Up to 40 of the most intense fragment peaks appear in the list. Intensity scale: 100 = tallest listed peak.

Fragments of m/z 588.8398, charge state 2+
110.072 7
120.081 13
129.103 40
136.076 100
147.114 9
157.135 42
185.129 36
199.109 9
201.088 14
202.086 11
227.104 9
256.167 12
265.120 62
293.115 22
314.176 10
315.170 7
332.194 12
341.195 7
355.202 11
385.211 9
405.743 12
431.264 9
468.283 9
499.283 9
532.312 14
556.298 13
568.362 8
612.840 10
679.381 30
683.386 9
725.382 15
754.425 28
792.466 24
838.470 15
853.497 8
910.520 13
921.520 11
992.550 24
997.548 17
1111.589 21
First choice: ALAELFTVQGK (firm, 99%)
Precursor error: +8.5 ppm
Bond coverage: 8 of 10
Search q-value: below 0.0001
Protein match: Zinc finger SWIM-type profile (DEACI_1880, A0A8S0XWS4)
Position in protein: 139-149
Organism: Acididesulfobacillus acetoxydans
Precursor neutral mass: 1175.665 Da
Fragment annotation:
147.114: y1
332.194: y3
431.264: y4
532.312: y5
679.381: y6
792.466: y7
992.550: y9
185.129: b2
256.167: b3
385.211: b4
129.103: y1-18
315.170: y3-17
157.135: a2
120.081: immonium F
Further peaks fit a co-eluting peptide: YEPEKIADALLNSGVADKVGHK (4+), giving b2 293.115, y3 341.195, y5 568.362, y6 683.386, y7 754.425, y8 853.497, y9 910.520, y10 997.548, y11 1111.589

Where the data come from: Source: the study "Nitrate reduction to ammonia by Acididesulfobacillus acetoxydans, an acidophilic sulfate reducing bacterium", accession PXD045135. Source species: Acididesulfobacillus acetoxydans. Recorded for this sample: strain: DSM 29876; material: cells; medium: anoxic basal medium with glycerol and yeast extract; time: mid-exponential phase; treatment: sulfate as electron acceptor (20 mM sulfate). Proteins were subjected to digestion with trypsin. The peptide ions were fragmented by HCD; the mass spectrometer was Orbitrap Exploris 480.